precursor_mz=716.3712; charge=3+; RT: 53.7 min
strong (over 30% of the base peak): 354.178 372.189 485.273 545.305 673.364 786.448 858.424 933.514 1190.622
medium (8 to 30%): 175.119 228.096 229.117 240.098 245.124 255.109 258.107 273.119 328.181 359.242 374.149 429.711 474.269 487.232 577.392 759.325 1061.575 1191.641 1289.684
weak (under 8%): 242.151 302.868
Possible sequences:
1) (cam)-NTVLC(cam)NVVEQFLQADLAR, probability 70%
Annotated peaks: 175.12 y1, 229.12 VE internal, 240.10 EQ-H2O internal, 242.15 LQ internal, 245.12 a2, 255.11 b2-H2O, 258.11 EQ internal, 273.12 b2, 328.18 y6-H2O^2, 354.18 b3-H2O, 359.24 y3, 372.19 b3, 374.15 C(cam)NV internal, 474.27 y4, 485.27 b4, 487.23 VLC(cam)N internal, 545.31 y5, 673.36 y6, 786.45 y7, 858.42 b7, 933.51 y8, 1061.58 y9, 1190.62 y10, 1289.68 y11

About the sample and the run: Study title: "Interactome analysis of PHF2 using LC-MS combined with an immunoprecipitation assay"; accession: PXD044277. The sample was prepared from Homo sapiens. Sample conditions: strain: HepG2; material: cells; genotype: overexpression of Flag/SBP-tagged PHF2; extract: anti-Flag affinity pull-down; treatment: bait: Flag/SBP-PHF2. Digestion protease: trypsin. These are HCD spectra acquired on Q Exactive.